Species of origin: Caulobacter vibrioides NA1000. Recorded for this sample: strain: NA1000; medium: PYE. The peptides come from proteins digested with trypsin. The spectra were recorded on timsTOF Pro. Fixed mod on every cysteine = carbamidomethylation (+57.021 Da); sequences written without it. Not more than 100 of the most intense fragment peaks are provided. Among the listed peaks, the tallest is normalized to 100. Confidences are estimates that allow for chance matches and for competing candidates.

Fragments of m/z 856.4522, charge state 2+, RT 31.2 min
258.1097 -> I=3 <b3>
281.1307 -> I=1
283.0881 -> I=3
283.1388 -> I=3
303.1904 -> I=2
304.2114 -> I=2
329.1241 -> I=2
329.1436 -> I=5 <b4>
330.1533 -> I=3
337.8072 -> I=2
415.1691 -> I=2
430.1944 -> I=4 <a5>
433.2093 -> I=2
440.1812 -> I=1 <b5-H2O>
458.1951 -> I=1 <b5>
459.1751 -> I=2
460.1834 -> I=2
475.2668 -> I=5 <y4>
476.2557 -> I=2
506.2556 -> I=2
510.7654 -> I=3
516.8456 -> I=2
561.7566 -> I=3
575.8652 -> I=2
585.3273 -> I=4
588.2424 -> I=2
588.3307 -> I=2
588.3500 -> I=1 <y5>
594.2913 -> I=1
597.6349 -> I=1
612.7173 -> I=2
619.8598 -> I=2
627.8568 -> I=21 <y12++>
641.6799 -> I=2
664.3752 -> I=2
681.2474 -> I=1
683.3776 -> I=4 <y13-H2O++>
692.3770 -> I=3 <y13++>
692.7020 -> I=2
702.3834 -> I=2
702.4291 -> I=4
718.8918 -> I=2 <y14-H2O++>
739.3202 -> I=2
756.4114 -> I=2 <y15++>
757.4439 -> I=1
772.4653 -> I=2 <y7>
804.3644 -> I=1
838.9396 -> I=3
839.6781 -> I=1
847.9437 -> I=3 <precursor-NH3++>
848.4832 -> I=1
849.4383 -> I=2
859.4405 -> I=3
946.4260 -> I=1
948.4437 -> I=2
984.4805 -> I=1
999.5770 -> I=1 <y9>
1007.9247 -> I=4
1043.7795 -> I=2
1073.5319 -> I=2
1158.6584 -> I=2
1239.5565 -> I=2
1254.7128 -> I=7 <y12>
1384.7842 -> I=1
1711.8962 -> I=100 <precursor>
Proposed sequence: AEGAEPSANLALLGDKR
Confidence: 99%
Modifications: none | Elemental formula: C72H122N22O26 | Monoisotopic mass: 1710.8901 Da | Mass error: -0.1 ppm | Share of listed intensity explained: 63% | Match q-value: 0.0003 | From protein: Oxacillin resistance-associated protein fmtC (CCNA_02127, A0A0H3C9V2) | Stretches of unproven order: A1-E2, P6-A8, N9-L10, A11-L12, G14-R17